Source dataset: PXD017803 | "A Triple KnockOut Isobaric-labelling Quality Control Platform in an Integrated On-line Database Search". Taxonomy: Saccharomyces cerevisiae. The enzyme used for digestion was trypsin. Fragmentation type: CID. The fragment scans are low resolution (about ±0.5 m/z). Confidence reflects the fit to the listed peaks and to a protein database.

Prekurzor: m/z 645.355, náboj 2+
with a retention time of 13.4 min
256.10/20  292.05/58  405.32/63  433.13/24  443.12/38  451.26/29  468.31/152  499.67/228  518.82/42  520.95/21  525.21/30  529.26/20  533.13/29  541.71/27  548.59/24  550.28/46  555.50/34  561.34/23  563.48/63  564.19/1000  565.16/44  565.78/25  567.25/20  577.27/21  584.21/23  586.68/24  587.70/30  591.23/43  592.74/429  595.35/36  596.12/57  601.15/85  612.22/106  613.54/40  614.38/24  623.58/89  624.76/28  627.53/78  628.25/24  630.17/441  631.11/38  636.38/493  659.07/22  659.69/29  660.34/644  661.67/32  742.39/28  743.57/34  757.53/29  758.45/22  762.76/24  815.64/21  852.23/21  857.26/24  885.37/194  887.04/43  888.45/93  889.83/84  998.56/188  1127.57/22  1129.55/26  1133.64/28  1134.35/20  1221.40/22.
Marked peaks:
292.05,y3 +EGS
533.13,y5 +QL
630.17,y6 +P
433.13,b1 +[iTRAQ8plex]-Q
660.34,b3 +NL
757.53,b4 +P
885.37,b5 +Q
998.56,b6 +L
1127.57,b7 +E
612.22,y6-H2O
529.26,b2-H2O
636.38,p-H2O++
631.11,y6 M+1
Best candidate: [iTRAQ8plex]-QNLPQLEGS (confidence 99%)
Modified residues: an iTRAQ 8-plex tag on the N-terminus
Bond coverage: 6 of 8
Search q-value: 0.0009
From protein: Transketolase 1 (TKL1, P23254)
Location: 529-537
Taxon: Saccharomyces cerevisiae
Neutral mass: 1288.695 Da
Peptide ends: one end was not made by the enzyme
Residues the ladder does not order: N2-L3, G8-S9